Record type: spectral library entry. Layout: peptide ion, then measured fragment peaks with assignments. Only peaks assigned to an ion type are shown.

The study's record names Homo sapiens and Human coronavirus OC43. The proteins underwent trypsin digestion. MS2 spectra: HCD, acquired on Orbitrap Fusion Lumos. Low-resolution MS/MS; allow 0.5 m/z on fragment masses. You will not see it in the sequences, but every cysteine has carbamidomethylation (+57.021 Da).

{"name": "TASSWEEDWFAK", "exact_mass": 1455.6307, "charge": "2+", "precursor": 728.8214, "data": [[129.15, 0.36, "y1-H2O+"], [130.02, 0.47, "y1-NH3+"], [145.07, 0.70, "a2+"], [147.10, 0.29, "y1+"], [159.07, 1.00, "W immonium"], [173.08, 0.57, "b2+"], [260.18, 0.41, "b3+"], [365.21, 0.23, "y3+"], [551.20, 0.31, "y4+"], [795.46, 0.47, "y6+"], [924.29, 0.53, "y7+"], [925.14, 0.24, "y7+ isotope"], [1110.40, 0.40, "y8+"], [1197.52, 0.32, "y9+"], [1284.50, 0.39, "y10+"]]}
Certainty: 0.99